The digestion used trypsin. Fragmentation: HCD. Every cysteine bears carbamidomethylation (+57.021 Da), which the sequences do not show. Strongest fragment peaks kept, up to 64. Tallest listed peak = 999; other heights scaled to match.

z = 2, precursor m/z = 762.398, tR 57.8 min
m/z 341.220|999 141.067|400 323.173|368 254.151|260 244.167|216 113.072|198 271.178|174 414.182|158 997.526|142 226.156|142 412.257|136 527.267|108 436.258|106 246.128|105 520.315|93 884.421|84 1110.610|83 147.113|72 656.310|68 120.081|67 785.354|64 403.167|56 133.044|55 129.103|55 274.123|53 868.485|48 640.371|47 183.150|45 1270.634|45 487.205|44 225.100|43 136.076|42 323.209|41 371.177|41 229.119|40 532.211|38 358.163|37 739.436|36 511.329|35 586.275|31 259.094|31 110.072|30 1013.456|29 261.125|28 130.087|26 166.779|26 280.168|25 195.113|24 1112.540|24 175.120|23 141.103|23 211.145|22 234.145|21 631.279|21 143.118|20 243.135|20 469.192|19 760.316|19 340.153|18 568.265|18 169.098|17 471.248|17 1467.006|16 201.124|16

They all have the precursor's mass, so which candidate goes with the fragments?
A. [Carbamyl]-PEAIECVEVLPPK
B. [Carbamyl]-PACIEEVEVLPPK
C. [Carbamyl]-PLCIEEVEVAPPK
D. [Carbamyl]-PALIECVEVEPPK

[Carbamyl]-PLCIEEVEVAPPK, choice C. Count the b and y ions that match: 4 for A, 4 for B, 19 for C and 4 for D.

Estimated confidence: 99%
Ion assignments: {"a1": 113.072, "y1-H2O": 129.103, "y1-NH3": 130.087, "immonium C(cam)": 133.044, "b1": 141.067, "int(AP-CO)": 141.103, "y1": 147.113, "int(AP)": 169.098, "int(PP)": 195.113, "int(EV-CO)": 201.124, "a2": 226.156, "int(EV)": 229.119, "int(IE)": 243.135, "y2": 244.167, "int(LC-CO)": 246.128, "b2": 254.151, "int(EE)": 259.094, "int(LC)": 274.123, "y3-H2O": 323.209, "int(EEV-H2O)": 340.153, "y3": 341.220, "int(EEV)": 358.163, "int(CIE)": 403.167, "y4": 412.257, "b3": 414.182, "int(IEEV)": 471.248, "int(EEVE)": 487.205, "y5": 511.329, "b4": 527.267, "int(CIEE)": 532.211, "y6": 640.371, "b5": 656.310, "y7": 739.436, "b6": 785.354, "y8": 868.485, "b7": 884.421, "y9": 997.526, "y10": 1110.610, "b9": 1112.540, "y11": 1270.634}